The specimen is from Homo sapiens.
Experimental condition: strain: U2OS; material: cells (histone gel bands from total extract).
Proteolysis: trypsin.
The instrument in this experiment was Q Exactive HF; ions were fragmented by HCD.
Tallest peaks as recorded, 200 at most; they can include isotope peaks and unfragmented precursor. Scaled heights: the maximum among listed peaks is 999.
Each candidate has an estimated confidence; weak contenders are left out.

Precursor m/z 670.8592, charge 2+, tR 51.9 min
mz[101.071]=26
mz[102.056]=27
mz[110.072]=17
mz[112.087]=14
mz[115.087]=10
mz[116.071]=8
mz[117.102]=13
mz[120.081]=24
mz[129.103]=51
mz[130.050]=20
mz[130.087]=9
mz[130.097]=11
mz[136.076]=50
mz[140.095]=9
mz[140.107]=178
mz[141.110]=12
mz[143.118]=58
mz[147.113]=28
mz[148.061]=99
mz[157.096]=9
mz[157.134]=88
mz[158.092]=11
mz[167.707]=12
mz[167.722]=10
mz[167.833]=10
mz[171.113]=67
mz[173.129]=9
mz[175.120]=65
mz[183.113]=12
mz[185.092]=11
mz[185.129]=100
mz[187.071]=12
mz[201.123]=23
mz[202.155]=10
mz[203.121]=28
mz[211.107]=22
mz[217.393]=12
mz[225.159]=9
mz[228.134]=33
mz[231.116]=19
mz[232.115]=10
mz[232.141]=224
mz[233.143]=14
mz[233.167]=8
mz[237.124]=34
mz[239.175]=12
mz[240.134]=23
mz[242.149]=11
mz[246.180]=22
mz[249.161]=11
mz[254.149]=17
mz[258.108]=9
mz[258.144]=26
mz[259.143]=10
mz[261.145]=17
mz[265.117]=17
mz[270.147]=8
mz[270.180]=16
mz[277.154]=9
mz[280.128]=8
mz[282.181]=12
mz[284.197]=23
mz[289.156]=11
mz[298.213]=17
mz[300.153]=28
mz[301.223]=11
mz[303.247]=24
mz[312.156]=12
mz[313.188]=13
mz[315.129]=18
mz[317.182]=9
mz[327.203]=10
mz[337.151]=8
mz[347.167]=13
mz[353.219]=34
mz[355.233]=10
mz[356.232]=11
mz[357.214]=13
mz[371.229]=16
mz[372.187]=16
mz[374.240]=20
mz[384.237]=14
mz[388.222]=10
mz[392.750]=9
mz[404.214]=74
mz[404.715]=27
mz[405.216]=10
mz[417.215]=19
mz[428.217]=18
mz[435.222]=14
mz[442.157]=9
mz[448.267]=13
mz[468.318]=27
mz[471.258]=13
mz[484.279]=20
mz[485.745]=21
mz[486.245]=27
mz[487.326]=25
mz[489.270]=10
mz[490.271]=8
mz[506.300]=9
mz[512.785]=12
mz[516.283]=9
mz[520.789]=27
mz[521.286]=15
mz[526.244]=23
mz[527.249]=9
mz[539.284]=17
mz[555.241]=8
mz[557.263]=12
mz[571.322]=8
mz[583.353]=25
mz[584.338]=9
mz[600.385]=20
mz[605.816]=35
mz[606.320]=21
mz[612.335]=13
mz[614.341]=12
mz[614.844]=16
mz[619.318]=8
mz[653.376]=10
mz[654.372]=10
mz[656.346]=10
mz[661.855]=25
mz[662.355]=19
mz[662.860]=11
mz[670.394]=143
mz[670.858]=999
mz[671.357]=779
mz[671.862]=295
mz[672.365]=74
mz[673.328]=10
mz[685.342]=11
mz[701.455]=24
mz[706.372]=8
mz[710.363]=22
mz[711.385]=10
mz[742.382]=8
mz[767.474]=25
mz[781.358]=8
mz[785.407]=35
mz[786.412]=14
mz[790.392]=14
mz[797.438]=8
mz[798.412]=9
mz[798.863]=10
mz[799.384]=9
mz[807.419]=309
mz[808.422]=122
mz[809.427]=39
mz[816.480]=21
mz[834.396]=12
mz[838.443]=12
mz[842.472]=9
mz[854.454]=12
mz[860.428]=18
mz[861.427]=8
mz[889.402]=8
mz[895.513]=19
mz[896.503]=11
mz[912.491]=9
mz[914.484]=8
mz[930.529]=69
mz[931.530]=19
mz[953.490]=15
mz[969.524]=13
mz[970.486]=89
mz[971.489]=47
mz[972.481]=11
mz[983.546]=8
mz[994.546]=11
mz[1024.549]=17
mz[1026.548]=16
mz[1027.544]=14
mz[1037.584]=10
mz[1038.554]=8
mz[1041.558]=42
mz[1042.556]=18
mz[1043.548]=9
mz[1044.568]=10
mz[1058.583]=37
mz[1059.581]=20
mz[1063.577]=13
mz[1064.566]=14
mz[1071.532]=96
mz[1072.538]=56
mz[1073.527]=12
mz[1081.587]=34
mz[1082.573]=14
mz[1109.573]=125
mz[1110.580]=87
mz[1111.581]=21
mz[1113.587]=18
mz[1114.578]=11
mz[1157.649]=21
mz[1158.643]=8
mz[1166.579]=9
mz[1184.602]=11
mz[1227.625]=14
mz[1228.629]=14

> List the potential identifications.
LGVTYPK[+56.0262]GMYR, probability 0.90

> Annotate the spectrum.
112.087 imm R-NH3
136.076 imm Y
143.118 a2
158.092 y1-NH3
171.113 b2
175.120 y1
240.134 int(GVT-H2O)
258.144 int(GVT)
270.180 b3
353.219 b4-H2O
371.229 b4
404.214 y6++
404.715 y6++ isotope
405.216 y6++ 2nd isotope
485.745 y7++
516.283 b5-H2O
526.244 y4
527.249 y4 isotope
661.855 prec-H2O++
662.355 prec-H2O++ isotope
662.860 prec-H2O++ 2nd isotope
670.858 prec++
671.357 prec++ isotope
671.862 prec++ 2nd isotope
672.365 prec++ 3rd isotope
710.363 y5
790.392 y6-NH3
807.419 y6
808.422 y6 isotope
809.427 y6 2nd isotope
970.486 y7
971.489 y7 isotope
1071.532 y8
1072.538 y8 isotope
1166.579 b10
1227.625 y10
1228.629 y10 isotope

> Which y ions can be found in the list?
y1, y4, y5, y6, y7, y8 and y10.

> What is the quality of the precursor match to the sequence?
Compared with the calculated m/z (670.8552), the error amounts to +6.0 ppm.

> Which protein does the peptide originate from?
UDP-N-acetylhexosamine pyrophosphorylase-like protein 1 (UAP1L1, Q3KQV9), residues 119 to 129.